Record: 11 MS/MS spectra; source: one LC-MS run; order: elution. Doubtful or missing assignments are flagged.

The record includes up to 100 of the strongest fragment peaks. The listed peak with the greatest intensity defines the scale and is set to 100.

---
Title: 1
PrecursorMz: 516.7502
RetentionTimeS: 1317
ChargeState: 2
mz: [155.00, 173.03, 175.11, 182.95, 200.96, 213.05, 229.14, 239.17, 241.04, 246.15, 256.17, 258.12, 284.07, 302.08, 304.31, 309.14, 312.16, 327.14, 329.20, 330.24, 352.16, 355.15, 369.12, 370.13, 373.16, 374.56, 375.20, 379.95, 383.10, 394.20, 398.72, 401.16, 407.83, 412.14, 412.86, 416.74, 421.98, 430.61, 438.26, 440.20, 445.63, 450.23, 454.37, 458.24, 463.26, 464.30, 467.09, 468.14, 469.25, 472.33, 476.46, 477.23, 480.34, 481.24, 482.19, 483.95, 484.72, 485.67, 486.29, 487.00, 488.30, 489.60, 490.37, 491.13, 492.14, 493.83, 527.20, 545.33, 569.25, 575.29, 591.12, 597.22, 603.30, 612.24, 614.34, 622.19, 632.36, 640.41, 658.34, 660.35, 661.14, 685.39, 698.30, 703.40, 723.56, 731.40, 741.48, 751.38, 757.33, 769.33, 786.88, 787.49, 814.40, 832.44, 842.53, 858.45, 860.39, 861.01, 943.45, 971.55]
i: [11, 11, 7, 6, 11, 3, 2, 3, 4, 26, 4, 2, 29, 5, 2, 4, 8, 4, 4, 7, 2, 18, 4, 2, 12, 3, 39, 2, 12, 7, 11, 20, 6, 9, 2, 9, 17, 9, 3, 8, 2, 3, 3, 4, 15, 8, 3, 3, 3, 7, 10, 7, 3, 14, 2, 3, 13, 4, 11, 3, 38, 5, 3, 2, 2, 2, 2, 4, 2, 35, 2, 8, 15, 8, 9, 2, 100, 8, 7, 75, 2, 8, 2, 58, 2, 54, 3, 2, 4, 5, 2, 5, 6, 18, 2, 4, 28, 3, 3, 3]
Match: AT(fo)EAGSLEAR
ID confidence: 65%
Close rivals: (fo)-ATEAGSLEAR, probability 20%
Too few site-determining ions to place the modification firmly.
Peak identities (best match): 632.36: y6, 703.40: y7, 375.20: y3, 488.30: y4, 575.29: y5, 246.15: y2, 401.16: b4, 832.44: y8, 481.24: y9++, 373.16: a4, 383.10: b4-H2O, 200.96: b2, 173.03: a2, 416.74: y8++, 614.34: y6-H2O, 312.16: b3-H2O, 440.20: b5-H2O, 685.39: y7-H2O, 330.24: b3, 175.11: y1, 658.34: b7, 814.40: y8-H2O, 302.08: a3, 787.49: b8, 769.33: b8-H2O, 545.33: b6, 858.45: b9, 458.24: b5, 943.45: y9-H2O, 527.20: b6-H2O, 229.14: y2-NH3

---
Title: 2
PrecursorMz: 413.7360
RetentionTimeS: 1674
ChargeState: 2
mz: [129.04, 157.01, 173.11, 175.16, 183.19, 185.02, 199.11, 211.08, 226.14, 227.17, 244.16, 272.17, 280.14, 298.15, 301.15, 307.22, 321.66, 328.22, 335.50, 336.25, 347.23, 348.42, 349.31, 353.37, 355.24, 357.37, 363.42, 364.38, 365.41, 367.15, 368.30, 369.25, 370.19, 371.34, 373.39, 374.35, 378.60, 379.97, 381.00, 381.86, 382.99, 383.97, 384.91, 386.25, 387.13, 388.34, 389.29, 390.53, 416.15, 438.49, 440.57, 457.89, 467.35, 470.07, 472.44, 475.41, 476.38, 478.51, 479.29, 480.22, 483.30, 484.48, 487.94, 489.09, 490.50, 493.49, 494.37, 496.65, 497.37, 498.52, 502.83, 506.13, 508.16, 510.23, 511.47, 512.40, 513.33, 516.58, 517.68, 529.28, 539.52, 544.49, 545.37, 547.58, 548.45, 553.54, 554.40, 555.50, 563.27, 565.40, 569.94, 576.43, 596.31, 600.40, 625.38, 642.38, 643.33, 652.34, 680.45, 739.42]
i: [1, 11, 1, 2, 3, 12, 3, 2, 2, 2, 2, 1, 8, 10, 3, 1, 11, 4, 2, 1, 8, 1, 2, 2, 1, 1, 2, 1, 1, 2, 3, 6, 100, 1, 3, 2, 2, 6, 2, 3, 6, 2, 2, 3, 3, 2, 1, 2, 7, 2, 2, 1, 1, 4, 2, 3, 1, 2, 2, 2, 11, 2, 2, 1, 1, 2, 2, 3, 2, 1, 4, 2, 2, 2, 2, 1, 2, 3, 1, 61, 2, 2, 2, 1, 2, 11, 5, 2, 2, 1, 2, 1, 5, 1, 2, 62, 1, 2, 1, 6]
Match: unknown

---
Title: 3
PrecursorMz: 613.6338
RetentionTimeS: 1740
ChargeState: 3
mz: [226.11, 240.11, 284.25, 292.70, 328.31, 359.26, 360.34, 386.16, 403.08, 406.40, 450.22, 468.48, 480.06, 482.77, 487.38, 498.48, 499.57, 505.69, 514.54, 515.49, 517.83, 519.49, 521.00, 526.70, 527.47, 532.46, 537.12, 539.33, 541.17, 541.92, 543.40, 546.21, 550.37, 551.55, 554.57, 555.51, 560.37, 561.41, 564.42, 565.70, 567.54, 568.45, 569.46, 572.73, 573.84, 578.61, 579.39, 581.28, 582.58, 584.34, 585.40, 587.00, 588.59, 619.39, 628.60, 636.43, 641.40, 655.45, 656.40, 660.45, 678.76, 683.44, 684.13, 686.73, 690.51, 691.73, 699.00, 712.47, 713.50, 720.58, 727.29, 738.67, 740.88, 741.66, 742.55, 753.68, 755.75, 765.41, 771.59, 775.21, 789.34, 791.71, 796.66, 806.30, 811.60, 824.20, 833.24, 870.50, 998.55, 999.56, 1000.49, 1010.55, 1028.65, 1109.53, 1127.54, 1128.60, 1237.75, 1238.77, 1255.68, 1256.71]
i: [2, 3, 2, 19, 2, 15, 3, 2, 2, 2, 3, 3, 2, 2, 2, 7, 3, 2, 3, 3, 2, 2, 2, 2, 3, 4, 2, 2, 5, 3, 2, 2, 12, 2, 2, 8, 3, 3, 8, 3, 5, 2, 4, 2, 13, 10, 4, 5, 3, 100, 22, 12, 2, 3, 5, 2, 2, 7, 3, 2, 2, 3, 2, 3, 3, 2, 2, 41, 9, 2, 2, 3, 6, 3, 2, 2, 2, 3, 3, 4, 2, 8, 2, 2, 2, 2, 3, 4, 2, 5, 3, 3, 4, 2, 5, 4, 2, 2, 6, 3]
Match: EKPLSGGDS(fo)EVGAPQPSR
ID confidence: 70%
Close rivals: EKPLS(fo)GGDSEVGAPQPSR, probability 15%
Too few site-determining ions to place the modification firmly.
Peak identities (best match): 584.34: y5, 712.47: y7, 585.40: y5 M+1, 292.70: y5++, 359.26: y3, 713.50: y7 M+1, 564.42: b11++, 791.71: y16++, 655.45: y6, 1255.68: b13, 1127.54: b11, 1128.60: b11 M+1, 1028.65: b10, 468.48: b4, 1010.55: b10-H2O, 656.40: y6 M+1, 1256.71: b13 M+1, 360.34: y3 M+1, 487.38: y4, 811.60: y8

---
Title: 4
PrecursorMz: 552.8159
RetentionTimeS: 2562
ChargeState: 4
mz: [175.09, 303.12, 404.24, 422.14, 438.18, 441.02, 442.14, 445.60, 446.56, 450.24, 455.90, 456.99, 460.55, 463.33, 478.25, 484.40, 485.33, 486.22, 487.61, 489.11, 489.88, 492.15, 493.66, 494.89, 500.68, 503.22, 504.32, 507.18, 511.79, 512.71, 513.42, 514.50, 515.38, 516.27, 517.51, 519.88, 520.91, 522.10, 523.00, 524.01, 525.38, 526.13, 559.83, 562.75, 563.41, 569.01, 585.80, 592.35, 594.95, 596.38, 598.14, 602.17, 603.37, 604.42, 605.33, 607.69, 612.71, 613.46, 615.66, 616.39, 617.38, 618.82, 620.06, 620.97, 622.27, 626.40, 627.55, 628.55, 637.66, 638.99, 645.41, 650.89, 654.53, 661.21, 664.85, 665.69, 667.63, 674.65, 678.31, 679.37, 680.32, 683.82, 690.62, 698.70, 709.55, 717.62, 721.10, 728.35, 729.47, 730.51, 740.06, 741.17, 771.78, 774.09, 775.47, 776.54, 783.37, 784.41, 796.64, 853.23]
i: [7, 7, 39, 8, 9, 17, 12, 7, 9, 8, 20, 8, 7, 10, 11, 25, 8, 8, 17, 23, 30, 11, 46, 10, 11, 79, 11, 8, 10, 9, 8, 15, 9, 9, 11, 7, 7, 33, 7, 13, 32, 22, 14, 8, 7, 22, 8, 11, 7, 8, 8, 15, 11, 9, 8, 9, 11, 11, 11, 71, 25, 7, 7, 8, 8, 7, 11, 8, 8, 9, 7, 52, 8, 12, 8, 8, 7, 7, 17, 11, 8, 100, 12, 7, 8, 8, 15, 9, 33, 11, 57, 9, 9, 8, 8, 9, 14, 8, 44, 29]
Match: SAVLKRHGVQEC(cam)ILLVTQR isolated at M+1
ID confidence: 99%
Peak identities: 683.82: b12++ or y17+++, 503.22: y4, 616.39: y5, 740.06: b13++, 650.89: y16+++, 493.66: b13+++, 796.64: b14++, 404.24: y3, 729.47: y6, 853.23: b15++, 617.38: y5 M+1, 504.32: y4 M+1, 730.51: y6 M+1, 775.47: b7-NH3, 175.09: y1, 303.12: y2

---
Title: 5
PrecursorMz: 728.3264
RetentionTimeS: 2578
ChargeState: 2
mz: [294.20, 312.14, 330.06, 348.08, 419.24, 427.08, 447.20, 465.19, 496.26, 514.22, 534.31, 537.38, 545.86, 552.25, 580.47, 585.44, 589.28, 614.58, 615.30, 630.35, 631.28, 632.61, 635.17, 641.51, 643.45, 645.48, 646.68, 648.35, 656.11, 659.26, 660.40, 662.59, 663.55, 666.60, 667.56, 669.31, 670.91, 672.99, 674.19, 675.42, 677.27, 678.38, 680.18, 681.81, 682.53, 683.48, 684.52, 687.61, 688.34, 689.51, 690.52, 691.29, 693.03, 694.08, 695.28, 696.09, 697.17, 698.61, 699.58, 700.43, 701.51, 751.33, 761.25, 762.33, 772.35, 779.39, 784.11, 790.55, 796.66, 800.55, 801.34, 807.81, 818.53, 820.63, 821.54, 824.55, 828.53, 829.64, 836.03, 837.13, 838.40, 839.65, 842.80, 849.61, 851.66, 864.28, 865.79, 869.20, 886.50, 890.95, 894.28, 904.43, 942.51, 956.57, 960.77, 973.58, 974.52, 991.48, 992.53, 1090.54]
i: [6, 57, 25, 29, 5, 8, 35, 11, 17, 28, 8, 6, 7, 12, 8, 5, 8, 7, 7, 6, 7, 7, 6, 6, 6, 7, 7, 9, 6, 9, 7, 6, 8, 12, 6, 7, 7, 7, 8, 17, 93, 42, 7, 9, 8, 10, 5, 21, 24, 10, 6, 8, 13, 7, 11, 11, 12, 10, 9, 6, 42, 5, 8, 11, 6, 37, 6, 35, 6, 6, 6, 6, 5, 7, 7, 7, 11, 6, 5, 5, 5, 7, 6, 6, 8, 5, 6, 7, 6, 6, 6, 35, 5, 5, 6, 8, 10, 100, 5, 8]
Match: (fo)-YSSVSNIYSDHR
ID confidence: 40%
Close rivals: YS(fo)SVSNIYSDHR, probability 40%
Too few site-determining ions to place the modification firmly.
Peak identities (best match): 991.48: y8, 677.27: y5, 312.14: y2, 678.38: y5 M+1, 779.39: b7, 790.55: y6, 904.43: y7, 447.20: b4-H2O, 348.08: b3-H2O, 514.22: y4, 496.26: y4-H2O or y8++, 552.25: b5, 465.19: b4, 762.33: b7-NH3, 659.26: y5-H2O, 648.35: b6-H2O, 589.28: y10++, 427.08: y3, 534.31: b5-H2O, 1090.54: y9, 772.35: y6-H2O, 294.20: y2-H2O, 886.50: y7-H2O, 942.51: b8, 751.33: a7, 992.53: y8 M+1

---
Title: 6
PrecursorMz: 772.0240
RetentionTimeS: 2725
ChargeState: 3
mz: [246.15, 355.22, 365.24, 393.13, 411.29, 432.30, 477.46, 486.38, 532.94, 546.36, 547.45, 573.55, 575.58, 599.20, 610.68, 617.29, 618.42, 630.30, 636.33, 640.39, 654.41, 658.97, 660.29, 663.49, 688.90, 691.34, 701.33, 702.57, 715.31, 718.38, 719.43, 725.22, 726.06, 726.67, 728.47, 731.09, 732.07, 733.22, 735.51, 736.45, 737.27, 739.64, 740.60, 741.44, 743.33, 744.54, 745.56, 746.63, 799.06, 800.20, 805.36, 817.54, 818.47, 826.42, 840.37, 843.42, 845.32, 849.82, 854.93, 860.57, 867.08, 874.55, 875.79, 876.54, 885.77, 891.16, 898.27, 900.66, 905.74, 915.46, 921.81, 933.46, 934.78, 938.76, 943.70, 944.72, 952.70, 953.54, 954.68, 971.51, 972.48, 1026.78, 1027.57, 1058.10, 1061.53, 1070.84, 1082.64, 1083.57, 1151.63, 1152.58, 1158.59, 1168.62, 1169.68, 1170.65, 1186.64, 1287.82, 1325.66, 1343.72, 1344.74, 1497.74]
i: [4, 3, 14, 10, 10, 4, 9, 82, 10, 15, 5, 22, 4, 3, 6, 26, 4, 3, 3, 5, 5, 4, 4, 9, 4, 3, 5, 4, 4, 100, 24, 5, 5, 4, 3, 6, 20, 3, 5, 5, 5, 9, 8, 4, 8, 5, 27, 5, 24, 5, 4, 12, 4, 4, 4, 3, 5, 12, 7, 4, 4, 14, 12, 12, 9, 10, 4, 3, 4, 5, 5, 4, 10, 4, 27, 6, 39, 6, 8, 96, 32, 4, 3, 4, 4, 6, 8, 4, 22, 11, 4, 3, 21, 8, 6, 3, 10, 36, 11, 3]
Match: EPALPLDSDSGSC(pam)PGVTANGEAR
ID confidence: 90%
Peak identities: 718.38: y7, 971.51: y10, 486.38: y10++, 952.70: y19++, 1343.72: b13, 972.48: y10 M+1, 943.70: y19-H2O++, 617.29: y6 or y12++, 799.06: b16++, 719.43: y7 M+1, 573.55: y11++, 1151.63: b12-H2O, 1169.68: b12, 546.36: y5, 874.55: y9, 849.82: b17++, 817.54: y8, 1152.58: b12-H2O M+1, 1344.74: b13 M+1, 1325.66: b13-H2O, 411.29: b4, 532.94: b11-H2O++, 663.49: b13-H2O++, 954.68: y10-NH3, 1082.64: b11, 1170.65: b12 M+1, 736.45: b7, 547.45: y5 M+1, 432.30: y4, 1083.57: b11 M+1, 688.90: y14++, 246.15: y2, 818.47: y8 M+1, 1497.74: b15

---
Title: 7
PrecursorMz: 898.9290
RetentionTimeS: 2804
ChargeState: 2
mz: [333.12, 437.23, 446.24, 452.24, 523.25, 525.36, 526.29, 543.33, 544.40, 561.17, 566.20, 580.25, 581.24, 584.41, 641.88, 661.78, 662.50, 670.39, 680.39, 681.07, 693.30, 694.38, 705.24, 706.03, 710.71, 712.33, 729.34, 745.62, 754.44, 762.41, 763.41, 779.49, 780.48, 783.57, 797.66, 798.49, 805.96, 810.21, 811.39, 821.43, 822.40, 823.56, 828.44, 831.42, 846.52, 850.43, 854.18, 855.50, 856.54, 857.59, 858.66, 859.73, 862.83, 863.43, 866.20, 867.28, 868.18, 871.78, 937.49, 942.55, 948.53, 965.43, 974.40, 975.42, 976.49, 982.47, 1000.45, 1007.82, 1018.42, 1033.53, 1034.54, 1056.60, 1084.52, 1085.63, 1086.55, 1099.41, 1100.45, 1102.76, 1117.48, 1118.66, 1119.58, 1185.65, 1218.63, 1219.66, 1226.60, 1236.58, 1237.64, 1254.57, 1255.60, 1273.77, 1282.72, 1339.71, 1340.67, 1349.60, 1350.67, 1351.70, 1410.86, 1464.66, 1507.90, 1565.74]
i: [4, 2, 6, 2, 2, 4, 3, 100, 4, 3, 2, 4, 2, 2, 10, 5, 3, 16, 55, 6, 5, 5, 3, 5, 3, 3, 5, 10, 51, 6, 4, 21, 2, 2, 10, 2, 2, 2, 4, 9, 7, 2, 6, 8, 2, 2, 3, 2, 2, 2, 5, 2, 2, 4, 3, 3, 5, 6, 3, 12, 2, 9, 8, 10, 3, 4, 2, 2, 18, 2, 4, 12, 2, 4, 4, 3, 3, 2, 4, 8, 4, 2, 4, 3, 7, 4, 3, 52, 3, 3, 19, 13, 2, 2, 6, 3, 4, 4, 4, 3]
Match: (fo)-SSSPAGPENYVHPLTGR
ID confidence: 55%
Close rivals: S(fo)SSPAGPENYVHPLTGR, probability 15%; SS(fo)SPAGPENYVHPLTGR, probability 15%
Too few site-determining ions to place the modification firmly.
Peak identities (best match): 543.33: y5, 680.39: y6, 1254.57: b12, 754.44: y14++, 779.49: y7, 1282.72: y11, 1018.42: b10, 670.39: y12++, 1339.71: y12, 1056.60: y9, 942.55: y8, 745.62: y14-H2O++, 641.88: y11++, 1226.60: a12, 446.24: y4, 762.41: y7-NH3, 333.12: y3, 544.40: y5 M+1, 1236.58: b12-H2O, 525.36: y5-H2O, 1464.66: b14, 1117.48: b11, 1100.45: b11-NH3, 1565.74: b15, 662.50: y6-H2O, 1255.60: b12 M+1, 1099.41: b11-H2O, 1000.45: b10-H2O, 1340.67: y12 M+1, 855.50: b9, 1185.65: y10, 780.48: y7 M+1, 584.41: a7

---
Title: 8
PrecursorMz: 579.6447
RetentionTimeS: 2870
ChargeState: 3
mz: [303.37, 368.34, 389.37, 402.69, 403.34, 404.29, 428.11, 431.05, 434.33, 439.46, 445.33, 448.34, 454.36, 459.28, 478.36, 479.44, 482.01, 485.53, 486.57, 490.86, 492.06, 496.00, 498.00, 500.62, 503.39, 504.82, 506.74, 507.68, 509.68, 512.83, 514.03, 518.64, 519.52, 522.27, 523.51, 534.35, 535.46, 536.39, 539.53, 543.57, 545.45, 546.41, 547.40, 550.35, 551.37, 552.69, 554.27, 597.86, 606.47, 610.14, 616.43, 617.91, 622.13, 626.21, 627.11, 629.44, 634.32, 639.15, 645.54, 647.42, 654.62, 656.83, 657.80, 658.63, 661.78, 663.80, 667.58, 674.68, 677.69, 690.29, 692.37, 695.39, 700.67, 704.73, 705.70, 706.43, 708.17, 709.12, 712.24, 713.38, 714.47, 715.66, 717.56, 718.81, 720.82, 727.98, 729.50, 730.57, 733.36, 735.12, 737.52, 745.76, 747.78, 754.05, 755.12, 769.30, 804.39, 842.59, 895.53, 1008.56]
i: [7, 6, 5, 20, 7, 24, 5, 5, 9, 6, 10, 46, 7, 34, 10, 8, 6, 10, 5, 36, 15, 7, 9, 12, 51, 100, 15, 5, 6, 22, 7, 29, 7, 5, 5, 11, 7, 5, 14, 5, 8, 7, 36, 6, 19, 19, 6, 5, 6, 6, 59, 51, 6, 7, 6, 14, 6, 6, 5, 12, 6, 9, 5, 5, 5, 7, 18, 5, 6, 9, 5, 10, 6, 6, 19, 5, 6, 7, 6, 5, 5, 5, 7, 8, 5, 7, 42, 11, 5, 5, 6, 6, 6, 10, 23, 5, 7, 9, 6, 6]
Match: (fo)-RHGVQEC(cam)ILLVTQR
ID confidence: 65%
Peak identities: 504.82: b8++, 616.43: y5, 617.91: b10++, 503.39: y4, 448.34: b7++, 729.50: y6, 518.64: y13+++, 404.29: y3, 667.58: b11++, 730.57: y6 M+1, 478.36: b4, 842.59: y7, 303.37: y2, 606.47: b5, 1008.56: b8, 895.53: b7

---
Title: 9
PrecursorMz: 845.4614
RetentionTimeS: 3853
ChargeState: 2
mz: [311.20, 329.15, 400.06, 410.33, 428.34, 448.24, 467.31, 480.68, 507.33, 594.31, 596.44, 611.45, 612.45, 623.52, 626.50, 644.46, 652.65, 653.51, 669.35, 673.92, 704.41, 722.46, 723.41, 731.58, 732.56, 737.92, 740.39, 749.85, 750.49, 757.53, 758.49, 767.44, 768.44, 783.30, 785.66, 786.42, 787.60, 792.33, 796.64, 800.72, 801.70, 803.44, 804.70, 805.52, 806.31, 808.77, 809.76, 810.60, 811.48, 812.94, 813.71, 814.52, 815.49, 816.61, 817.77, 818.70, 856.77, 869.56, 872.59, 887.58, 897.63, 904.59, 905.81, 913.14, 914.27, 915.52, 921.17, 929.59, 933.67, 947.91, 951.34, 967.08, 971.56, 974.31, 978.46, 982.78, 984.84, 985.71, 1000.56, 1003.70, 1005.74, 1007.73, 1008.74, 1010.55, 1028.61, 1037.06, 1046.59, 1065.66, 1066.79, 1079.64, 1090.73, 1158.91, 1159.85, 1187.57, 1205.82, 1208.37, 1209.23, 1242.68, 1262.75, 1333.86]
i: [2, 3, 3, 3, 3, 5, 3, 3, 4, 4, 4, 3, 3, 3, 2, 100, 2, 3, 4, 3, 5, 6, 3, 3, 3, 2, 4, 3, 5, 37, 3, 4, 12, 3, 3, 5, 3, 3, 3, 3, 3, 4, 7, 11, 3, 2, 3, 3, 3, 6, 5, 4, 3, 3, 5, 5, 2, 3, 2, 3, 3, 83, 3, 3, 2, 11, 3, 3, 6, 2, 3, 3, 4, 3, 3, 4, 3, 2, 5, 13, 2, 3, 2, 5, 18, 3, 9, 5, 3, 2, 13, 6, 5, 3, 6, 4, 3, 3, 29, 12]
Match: VGSLAGS(fo)SVFLPVSVSR
ID confidence: 85%
Peak identities: 644.46: y6, 904.59: y8, 757.53: y7, 1262.75: y12, 1028.61: b11-H2O, 1003.70: y9, 1090.73: y10, 1333.86: y13, 768.44: b9-H2O, 915.52: b10-H2O, 1046.59: b11, 1205.82: y11, 448.24: y4, 786.42: b9, 669.35: b8-H2O, 1242.68: b13, 467.31: b6-H2O, 787.60: b9 M+1, 410.33: b5-H2O, 428.34: b5, 887.58: y8-NH3

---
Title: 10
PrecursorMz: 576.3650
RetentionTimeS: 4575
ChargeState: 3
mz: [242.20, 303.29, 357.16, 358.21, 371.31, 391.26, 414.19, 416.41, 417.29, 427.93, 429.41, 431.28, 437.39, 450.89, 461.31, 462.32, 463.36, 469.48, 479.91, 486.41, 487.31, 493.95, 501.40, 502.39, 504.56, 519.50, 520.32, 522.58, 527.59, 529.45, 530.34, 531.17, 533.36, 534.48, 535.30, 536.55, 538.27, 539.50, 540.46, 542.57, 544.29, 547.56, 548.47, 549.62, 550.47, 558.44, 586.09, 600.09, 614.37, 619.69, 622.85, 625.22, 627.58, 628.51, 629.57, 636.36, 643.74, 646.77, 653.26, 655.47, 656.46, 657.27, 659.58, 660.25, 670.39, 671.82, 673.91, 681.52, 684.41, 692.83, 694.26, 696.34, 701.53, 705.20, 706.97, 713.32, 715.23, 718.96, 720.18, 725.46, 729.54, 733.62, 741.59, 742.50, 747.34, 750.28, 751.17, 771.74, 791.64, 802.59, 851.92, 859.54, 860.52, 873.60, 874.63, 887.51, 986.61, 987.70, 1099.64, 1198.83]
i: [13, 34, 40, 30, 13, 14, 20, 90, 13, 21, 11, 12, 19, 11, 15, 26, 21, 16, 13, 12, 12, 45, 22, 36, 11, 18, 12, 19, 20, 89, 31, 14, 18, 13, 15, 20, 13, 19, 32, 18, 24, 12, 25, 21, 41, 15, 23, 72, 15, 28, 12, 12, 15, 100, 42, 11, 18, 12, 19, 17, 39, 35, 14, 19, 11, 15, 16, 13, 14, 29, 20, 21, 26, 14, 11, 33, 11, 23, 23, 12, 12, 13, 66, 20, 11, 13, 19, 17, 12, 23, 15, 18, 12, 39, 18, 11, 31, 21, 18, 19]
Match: FSNLVLQALLVLLK(fo)K
ID confidence: 65%
Close rivals: FSNLVLQALLVLLKK(fo), probability 20%
Too few site-determining ions to place the modification firmly.
Peak identities (best match): 628.51: y5, 416.41: y3, 529.45: y4, 600.09: b11++, 741.59: y6, 493.95: b9++, 629.57: y5 M+1, 550.47: b10++, 656.46: b12++ or b6-H2O, 873.60: b8, 303.29: y2, 713.32: b13++, 986.61: b9, 530.34: y4 M+1, 462.32: b4, 802.59: b7, 987.70: b9 M+1, 427.93: y7++, 527.59: y9++ or y14+++, 742.50: y6 M+1, 1198.83: b11, 437.39: b8++, 874.63: b8 M+1, 1099.64: b10, 417.29: y3 M+1, 747.34: y13++

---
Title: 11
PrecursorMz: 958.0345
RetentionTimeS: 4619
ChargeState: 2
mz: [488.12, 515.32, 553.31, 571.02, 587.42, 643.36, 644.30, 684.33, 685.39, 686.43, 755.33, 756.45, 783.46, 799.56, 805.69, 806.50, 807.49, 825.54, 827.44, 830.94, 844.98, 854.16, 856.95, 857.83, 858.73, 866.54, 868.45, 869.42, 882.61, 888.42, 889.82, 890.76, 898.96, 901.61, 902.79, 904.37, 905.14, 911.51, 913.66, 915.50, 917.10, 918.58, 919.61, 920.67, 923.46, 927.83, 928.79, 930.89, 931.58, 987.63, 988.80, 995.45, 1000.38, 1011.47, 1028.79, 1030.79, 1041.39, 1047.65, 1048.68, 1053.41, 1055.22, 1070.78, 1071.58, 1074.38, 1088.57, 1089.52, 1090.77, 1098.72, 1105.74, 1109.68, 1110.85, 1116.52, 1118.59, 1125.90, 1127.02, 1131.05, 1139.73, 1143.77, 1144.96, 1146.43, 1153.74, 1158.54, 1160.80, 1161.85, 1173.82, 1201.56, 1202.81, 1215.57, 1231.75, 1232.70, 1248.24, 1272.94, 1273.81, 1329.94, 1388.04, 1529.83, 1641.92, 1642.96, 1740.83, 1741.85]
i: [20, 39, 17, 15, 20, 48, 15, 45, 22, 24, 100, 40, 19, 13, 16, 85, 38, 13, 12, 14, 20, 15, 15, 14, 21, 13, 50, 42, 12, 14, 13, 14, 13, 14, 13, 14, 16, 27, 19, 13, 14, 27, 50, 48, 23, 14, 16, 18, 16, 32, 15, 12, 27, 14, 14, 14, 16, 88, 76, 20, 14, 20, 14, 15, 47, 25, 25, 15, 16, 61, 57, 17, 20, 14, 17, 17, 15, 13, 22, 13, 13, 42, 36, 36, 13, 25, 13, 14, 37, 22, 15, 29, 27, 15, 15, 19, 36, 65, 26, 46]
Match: (fo)-QVLSDLAIQIYQQLVR
ID confidence: 90%
Peak identities: 755.33: b7, 1047.65: y8, 806.50: y6, 1109.68: b10, 919.61: y7, 868.45: b8, 643.36: y5, 684.33: b6, 756.45: b7 M+1, 515.32: y4, 807.49: y6 M+1, 1231.75: y10, 1641.92: b14, 1160.80: y9, 685.39: b6 M+1, 1232.70: y10 M+1, 1529.83: y13-NH3, 553.31: b5-H2O, 644.30: y5 M+1, 901.61: y7-H2O

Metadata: Species listed for the study: Mus musculus and Rattus norvegicus. Sample details: material: brain membrane fraction; genotype: NRX3 knockout; treatment: affinity purification with anti-NRX3; method: Orbitrap Elite, CID top10. The sample was digested using trypsin. Ion dissociation was performed by CID. The fragment scans are low resolution (about ±0.5 m/z).